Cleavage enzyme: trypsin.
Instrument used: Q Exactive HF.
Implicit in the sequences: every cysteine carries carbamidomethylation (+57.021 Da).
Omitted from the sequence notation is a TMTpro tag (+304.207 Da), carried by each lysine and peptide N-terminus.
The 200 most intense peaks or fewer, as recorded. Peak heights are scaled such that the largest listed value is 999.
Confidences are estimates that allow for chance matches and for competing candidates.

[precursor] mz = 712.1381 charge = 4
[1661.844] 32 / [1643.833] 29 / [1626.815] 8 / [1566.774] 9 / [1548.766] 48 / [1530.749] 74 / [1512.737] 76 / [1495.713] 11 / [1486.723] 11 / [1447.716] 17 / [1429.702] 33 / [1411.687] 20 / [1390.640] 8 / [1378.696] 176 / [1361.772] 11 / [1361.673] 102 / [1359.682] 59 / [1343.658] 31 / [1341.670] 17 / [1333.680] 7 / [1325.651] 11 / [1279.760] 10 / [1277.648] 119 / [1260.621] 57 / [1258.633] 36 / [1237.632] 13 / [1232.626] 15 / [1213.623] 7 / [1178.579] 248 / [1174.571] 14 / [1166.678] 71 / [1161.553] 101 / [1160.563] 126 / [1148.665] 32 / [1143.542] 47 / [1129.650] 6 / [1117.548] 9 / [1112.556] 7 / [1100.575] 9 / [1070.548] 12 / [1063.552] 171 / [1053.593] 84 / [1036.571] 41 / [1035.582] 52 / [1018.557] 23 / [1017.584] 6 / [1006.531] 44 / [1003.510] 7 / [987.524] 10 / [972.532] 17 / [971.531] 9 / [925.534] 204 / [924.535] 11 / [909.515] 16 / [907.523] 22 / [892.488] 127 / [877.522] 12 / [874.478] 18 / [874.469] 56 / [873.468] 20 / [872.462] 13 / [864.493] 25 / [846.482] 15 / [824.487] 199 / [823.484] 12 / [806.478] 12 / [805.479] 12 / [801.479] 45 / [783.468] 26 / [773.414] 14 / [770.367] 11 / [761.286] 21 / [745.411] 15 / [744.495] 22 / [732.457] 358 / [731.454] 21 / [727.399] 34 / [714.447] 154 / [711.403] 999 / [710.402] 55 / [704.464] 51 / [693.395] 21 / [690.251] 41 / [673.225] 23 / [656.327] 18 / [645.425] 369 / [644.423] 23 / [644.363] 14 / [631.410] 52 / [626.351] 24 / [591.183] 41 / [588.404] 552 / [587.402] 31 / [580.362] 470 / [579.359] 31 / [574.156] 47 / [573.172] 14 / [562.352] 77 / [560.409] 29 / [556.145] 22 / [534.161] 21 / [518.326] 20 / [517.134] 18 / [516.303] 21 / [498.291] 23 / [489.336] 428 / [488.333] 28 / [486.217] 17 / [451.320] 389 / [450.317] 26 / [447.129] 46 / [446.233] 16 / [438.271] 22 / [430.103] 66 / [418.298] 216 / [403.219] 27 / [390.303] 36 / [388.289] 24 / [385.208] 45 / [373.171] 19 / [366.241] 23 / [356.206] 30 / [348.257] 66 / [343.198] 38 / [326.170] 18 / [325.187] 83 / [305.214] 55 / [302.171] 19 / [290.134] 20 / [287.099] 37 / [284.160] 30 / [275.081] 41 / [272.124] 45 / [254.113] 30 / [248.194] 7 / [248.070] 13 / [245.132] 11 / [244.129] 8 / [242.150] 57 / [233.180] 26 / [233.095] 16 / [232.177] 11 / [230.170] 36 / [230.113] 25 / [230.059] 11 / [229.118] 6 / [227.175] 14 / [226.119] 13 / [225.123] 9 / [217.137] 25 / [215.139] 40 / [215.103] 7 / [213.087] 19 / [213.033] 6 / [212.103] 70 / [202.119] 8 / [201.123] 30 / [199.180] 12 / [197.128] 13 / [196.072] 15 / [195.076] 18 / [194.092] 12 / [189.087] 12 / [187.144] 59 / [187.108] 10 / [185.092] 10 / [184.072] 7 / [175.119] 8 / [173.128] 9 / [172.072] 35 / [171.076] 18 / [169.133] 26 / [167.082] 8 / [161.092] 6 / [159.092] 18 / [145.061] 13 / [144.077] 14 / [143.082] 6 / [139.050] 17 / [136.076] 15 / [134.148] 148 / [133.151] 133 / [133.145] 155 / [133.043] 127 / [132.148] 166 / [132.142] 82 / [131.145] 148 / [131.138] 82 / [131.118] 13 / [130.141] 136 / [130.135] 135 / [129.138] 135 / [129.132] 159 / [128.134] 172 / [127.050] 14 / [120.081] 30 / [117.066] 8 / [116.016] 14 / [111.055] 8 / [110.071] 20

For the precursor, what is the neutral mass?
From (m/z − 1.00728) × 4 we get 2844.523 Da.

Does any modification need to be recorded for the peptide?
No, none.

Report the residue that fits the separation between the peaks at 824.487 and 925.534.
The residue matching the gap of 101.047 is threonine (T), residue mass 101.048.

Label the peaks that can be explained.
{"451.320": "y1 +K", "580.362": "y2 +E", "356.206": "y3^2 +M", "824.487": "y4 +I", "925.534": "y5 +T", "1053.593": "y6 +Q", "1166.678": "y7 +L", "1279.760": "y8 +I", "418.298": "b1 +I", "489.336": "b2 +A", "588.404": "b3 +V", "645.425": "b4 +G", "732.457": "b5 +S", "892.488": "b6 +C", "1006.531": "b7 +N", "1063.552": "b8 +G", "1178.579": "b9 +D", "1277.648": "b10 +V", "1378.696": "b11 +T", "1566.774": "b13 +ST", "562.352": "y2-H2O", "693.395": "y3-H2O", "806.478": "y4-H2O", "907.523": "y5-H2O", "1035.582": "y6-H2O", "1036.571": "y6-NH3", "1148.665": "y7-H2O", "714.447": "b5-H2O", "1160.563": "b9-H2O", "1260.621": "b10-NH3", "1361.673": "b11-NH3", "1447.716": "b12-H2O", "1548.766": "b13-H2O", "1661.844": "b14-H2O", "390.303": "a1", "560.409": "a3", "704.464": "a5", "864.493": "a6", "117.066": "int. GS-CO", "127.050": "int. GS-H2O", "144.077": "int. NG-CO", "145.061": "int. GS", "161.092": "int. TS-CO", "171.076": "int. TS-H2O", "172.072": "int. NG", "173.128": "int. VT-CO", "187.108": "int. DV-CO", "187.144": "int. TI-CO", "189.087": "int. TS", "197.128": "int. TI-H2O", "199.180": "int. IL-CO", "201.123": "int. VT", "202.119": "int. QT-CO", "212.103": "int. QT-H2O", "215.103": "int. DV", "215.139": "int. TI", "217.137": "int. IM-CO", "226.119": "int. VGS-H2O", "227.175": "int. IL", "230.059": "int. SC-H2O", "230.113": "int. QT", "242.150": "int. LQ", "244.129": "int. VGS", "245.132": "int. IM", "248.070": "int. SC", "272.124": "int. GDV", "275.081": "int. CN", "284.160": "int. STI-H2O", "287.099": "int. NGD", "290.134": "int. TST", "302.171": "int. STI", "325.187": "int. LQT-H2O", "343.198": "int. LQT", "373.171": "int. GDVT", "403.219": "int. TSTI", "447.129": "int. CNGD", "133.043": "imm C(cam)", "305.214": "tag ion", "128.134": "tag reporter", "129.132": "tag reporter", "129.138": "tag reporter", "130.135": "tag reporter", "130.141": "tag reporter", "131.138": "tag reporter", "131.145": "tag reporter", "132.142": "tag reporter", "132.148": "tag reporter", "133.145": "tag reporter", "133.151": "tag reporter", "134.148": "tag reporter"}

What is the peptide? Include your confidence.
1. IAVGSCNGDVTSTILQTIMEK - 0.99

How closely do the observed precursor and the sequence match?
The calculated value is m/z 712.1378, and the resulting error is +0.4 ppm.